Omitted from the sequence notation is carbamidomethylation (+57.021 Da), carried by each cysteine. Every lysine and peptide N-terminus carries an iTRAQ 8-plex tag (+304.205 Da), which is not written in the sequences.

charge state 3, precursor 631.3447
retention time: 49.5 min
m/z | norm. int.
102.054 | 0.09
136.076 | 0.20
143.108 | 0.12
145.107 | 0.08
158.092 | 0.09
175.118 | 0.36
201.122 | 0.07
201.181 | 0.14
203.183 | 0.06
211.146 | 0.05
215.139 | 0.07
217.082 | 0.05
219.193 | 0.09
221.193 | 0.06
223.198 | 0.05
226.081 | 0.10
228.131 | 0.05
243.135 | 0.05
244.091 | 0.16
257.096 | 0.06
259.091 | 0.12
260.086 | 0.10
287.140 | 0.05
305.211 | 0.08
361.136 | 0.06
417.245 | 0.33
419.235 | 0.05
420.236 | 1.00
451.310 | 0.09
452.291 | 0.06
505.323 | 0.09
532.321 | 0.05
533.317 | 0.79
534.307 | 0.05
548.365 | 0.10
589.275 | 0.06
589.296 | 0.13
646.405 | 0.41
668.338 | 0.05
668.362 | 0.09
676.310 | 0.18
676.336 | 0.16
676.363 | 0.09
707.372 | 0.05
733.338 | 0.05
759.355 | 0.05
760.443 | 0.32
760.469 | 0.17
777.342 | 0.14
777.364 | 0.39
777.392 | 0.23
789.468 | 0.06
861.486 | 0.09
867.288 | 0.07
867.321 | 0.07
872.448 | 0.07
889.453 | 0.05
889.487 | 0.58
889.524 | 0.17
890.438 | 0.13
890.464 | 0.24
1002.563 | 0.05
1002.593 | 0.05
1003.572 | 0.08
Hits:
* DIINELLTSGDIER (0.99)
Modifications: only the fixed ones
Formula: C74[13C]7H138N21[15N]O29
Mass error: -4.4 ppm
Explained intensity: 63%
Bonds covered: 11 of 13
Source protein: RAP domain-containing protein (FASTKD2, A0ABI7Z932)
Species: Felis catus
Residues whose order the peaks leave open: G10-D11, I12-E13
Interpreted peaks:
* 175.118 = y1+
* 417.245 = y3+
* 589.296 = y5+
* 676.336 = y6+
* 777.364 = y7+
* 890.464 = y8+
* 420.236 = b1+
* 533.317 = b2+
* 646.405 = b3+
* 760.443 = b4+
* 889.487 = b5+
* 1002.563 = b6+
* 158.092 = y1-NH3+
* 287.140 = y2-NH3+
* 759.355 = y7-H2O+
* 872.448 = y8-H2O+
* 505.323 = a2+
* 215.139 = internal LT
* 226.081 = internal NE-H2O
* 228.131 = internal IN
* 243.135 = internal EL
* 244.091 = internal NE
* 260.086 = internal SGD
* 361.136 = internal TSGD
* 102.054 = immonium E
* 305.211 = intact tag

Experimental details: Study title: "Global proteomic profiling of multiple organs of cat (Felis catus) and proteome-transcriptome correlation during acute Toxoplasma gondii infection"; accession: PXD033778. Sample: Felis catus. Cats were orally infected with Toxoplasma gondii PRU cysts or given PBS, and six organs were harvested on day 7 post-infection. iTRAQ 8-plex proteomics compared infected and control cats in each organ. Recorded for this sample: time: 7 days post-infection. The sample was digested using trypsin. Instrument of acquisition: TripleTOF 5600.